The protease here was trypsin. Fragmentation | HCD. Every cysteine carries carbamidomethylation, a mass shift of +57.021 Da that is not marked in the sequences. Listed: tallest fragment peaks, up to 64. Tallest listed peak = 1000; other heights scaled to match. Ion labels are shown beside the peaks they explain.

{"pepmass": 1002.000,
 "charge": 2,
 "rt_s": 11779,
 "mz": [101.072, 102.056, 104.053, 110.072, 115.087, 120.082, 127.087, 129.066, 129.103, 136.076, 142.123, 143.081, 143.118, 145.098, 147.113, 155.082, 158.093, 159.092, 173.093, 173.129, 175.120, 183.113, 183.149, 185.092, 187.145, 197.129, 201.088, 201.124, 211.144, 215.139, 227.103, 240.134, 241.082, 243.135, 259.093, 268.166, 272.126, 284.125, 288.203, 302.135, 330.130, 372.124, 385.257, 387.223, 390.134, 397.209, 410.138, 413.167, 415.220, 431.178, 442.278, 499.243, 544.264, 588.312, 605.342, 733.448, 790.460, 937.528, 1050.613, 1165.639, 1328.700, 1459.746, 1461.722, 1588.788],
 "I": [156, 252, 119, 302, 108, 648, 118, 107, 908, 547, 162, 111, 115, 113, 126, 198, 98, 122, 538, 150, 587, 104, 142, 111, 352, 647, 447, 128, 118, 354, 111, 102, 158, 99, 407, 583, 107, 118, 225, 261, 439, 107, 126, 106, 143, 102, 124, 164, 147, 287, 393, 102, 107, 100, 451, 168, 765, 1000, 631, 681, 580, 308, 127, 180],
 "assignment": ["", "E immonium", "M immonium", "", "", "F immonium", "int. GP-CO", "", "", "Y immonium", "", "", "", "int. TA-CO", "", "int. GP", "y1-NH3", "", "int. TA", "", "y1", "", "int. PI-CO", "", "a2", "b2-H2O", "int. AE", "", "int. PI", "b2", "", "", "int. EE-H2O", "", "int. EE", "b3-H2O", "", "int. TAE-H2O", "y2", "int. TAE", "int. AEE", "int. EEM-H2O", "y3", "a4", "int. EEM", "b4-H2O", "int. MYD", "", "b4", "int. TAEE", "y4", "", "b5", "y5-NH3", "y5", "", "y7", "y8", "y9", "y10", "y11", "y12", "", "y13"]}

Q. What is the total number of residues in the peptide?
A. The peptide has 17 residues.

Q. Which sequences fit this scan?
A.
#1 ITAEEMYDIFGKYGPIR (prob. 0.99)

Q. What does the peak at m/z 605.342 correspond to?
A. m/z 605.342 is due to y5, that is, the last 5 residues (YGPIR), charge 1+.